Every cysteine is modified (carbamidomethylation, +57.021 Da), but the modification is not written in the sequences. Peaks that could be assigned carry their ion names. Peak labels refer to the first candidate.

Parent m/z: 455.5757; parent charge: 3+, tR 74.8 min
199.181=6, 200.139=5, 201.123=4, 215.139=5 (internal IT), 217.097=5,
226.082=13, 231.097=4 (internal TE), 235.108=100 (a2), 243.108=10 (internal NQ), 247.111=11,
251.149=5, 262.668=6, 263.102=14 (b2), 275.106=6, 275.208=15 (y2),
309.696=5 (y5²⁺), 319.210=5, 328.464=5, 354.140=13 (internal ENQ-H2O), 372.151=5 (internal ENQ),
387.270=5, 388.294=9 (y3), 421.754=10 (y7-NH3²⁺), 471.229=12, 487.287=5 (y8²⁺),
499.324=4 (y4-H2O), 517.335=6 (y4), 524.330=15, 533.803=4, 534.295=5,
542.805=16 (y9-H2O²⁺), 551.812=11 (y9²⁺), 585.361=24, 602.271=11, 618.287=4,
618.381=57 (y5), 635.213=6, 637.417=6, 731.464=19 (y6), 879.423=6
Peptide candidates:
1) DFENQITELKK: almost certain, 99%
Molecular formula: C60H97N15O21; Theoretical neutral mass: 1363.6983 Da; Backbone bonds with an ion: 7 of 10; Protein: CDK5 regulatory subunit-associated protein 2 (CDK5RAP2, Q96SN8); Protein positions: 62-72; Organism: Homo sapiens; Measured neutral mass: 1363.705 Da; Order not shown by the fragments: D1-F2, N4-Q5

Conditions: The sample was taken from Homo sapiens. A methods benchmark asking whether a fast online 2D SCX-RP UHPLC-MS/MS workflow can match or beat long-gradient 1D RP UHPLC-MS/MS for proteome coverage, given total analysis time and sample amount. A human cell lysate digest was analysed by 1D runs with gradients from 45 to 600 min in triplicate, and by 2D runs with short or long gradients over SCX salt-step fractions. Sample conditions: run type: fraction series; material: cell lysate tryptic digest; method: 2D SCX-RP UHPLC-MS/MS, long gradients; fraction: SCX 50 mM salt step. Proteolysis was carried out with trypsin. How were the ions fragmented? By HCD.